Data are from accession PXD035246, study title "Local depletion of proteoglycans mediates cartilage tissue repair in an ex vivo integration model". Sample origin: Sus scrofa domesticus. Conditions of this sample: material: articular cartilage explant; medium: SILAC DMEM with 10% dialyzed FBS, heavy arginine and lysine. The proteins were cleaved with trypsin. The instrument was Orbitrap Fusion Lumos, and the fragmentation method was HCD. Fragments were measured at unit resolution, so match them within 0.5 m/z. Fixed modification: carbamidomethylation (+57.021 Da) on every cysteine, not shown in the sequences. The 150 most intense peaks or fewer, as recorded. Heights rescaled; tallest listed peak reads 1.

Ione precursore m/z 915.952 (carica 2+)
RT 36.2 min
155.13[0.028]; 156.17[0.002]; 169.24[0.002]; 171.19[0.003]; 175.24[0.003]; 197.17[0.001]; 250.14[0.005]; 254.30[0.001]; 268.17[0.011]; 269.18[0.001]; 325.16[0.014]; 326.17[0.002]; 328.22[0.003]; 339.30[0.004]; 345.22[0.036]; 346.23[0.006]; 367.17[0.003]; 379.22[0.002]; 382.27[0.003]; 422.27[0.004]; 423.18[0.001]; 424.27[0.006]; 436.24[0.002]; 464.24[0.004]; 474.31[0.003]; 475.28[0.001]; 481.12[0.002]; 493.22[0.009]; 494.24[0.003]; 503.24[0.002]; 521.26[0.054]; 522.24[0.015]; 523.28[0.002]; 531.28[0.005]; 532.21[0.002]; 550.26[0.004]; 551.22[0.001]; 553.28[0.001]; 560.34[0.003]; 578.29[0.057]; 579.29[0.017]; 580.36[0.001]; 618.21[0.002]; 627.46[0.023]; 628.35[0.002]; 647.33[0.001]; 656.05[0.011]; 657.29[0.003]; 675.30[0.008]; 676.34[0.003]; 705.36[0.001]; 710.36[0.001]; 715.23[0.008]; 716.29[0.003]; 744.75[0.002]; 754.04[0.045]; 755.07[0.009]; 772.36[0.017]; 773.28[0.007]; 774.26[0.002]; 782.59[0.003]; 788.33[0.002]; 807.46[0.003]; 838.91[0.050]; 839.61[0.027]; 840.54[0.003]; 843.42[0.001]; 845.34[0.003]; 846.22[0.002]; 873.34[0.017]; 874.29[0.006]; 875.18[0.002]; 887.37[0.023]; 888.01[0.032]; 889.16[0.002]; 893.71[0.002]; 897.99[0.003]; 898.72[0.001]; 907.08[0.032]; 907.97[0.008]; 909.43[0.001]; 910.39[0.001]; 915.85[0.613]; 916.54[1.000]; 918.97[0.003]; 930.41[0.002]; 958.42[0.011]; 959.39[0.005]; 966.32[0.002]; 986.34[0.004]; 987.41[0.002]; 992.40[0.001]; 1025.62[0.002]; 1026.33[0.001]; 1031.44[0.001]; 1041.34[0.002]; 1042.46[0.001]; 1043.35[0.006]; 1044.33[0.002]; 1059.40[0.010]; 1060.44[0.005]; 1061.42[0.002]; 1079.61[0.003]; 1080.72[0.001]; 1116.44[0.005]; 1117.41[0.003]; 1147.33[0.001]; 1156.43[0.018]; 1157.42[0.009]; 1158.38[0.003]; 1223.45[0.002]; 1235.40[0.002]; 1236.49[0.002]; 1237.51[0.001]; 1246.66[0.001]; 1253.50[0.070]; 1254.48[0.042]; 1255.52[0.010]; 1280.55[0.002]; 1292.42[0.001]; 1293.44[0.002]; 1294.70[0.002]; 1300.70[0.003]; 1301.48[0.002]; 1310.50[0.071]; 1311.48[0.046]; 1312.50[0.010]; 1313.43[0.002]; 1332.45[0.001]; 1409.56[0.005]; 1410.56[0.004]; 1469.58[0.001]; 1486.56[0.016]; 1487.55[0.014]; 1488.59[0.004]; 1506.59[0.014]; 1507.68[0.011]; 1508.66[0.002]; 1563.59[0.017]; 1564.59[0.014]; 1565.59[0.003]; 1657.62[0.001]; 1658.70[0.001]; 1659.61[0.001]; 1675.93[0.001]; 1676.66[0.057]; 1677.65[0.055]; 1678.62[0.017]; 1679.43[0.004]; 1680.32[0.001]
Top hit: GPP(+15.99)GPVGPP(+15.99)GLTGPSGEP(+15.99)GR [likely, 75%] or another sequence or form [unlikely, 25%]
Precursor neutral mass: 1829.889 Da
Peak assignments: 155.13 (b2); 175.24 (y1); 250.14 (b3-H2O); 268.17 (b3); 325.16 (b4); 345.22 (y3); 422.27 (b5); 423.18 (b5 iso1); 474.31 (y4); 493.22 (a6); 503.24 (b6-H2O); 521.26 (b6); 522.24 (b6 iso1); 531.28 (y5); 532.21 (y5 iso1); 550.26 (a7); 560.34 (b7-H2O); 578.29 (b7); 579.29 (b7 iso1); 618.21 (y6); 627.46 (y13(2+)); 656.05 (y14(2+)); 675.30 (b8); 676.34 (b8 iso1); 715.23 (y7); 716.29 (y7 iso1); 754.04 (y16(2+)); 772.36 (y8); 773.28 (y8 iso1); 788.33 (b9); 838.91 (y18(2+)); 845.34 (b10); 846.22 (b10 iso1); 873.34 (y9); 874.29 (y9 iso1); 887.37 (y19(2+)); 907.08 (precursor-H2O(2+)); 930.41 (a11); 958.42 (b11); 959.39 (b11 iso1); 986.34 (y10); 987.41 (y10 iso1); 1041.34 (b12-H2O); 1042.46 (b12-H2O iso1); 1043.35 (y11); 1044.33 (y11 iso1); 1059.40 (b12); 1060.44 (b12 iso1); 1116.44 (b13); 1117.41 (b13 iso1); 1156.43 (y12); 1157.42 (y12 iso1); 1236.49 (y13-NH3); 1237.51 (y13-NH3 iso1); 1253.50 (y13); 1254.48 (y13 iso1); 1300.70 (b15); 1310.50 (y14); 1311.48 (y14 iso1); 1409.56 (y15); 1410.56 (y15 iso1); 1486.56 (b17); 1487.55 (b17 iso1); 1506.59 (y16); 1507.68 (y16 iso1); 1563.59 (y17); 1564.59 (y17 iso1); 1676.66 (y18); 1677.65 (y18 iso1)